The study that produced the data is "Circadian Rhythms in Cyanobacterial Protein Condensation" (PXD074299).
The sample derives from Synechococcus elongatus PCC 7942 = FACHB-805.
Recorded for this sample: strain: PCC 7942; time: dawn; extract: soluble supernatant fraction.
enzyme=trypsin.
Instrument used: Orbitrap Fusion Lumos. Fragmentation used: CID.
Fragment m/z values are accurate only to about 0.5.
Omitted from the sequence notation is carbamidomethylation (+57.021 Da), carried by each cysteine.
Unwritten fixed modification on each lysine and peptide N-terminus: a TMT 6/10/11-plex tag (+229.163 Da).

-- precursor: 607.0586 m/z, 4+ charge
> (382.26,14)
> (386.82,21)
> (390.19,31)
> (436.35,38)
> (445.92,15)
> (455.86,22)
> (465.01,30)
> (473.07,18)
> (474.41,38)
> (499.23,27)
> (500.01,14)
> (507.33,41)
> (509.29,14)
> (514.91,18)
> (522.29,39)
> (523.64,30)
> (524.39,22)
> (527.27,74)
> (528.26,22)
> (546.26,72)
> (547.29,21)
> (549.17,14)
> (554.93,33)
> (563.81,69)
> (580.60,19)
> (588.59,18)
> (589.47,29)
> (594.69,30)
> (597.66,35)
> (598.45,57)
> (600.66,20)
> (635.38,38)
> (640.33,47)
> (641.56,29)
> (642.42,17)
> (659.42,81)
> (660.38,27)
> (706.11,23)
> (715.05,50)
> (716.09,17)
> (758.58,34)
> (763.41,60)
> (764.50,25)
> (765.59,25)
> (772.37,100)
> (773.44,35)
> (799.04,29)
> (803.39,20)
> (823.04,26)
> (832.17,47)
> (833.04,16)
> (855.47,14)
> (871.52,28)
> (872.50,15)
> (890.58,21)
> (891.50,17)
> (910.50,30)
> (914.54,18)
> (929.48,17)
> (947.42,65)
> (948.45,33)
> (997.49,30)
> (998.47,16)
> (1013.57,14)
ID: EYIQFSQS[-18.0106]TADDLAVPHHR
Match confidence: very low
Alternative assignments: EYIQFSQSTAD[-18.0106]DLAVPHHR [very low]; EYIQFSQST[-18.0106]ADDLAVPHHR [very low]
Positional isomers that this scan does not fully resolve.
Matched peaks, taking the likeliest candidate:
* 546.26 = y4+
* 715.05 = y13++
* 758.58 = y14++ +S
* 832.17 = y15++ +F
* 522.29 = b2+ +EY
* 635.38 = b3+ +I
* 763.41 = b4+ +Q
* 910.50 = b5+ +F
* 997.49 = b6+ +S
* 799.04 = b12++
* 855.47 = b13++ +L
* 547.29 = y4+ isotope
* 764.50 = b4+ isotope
* 998.47 = b6+ isotope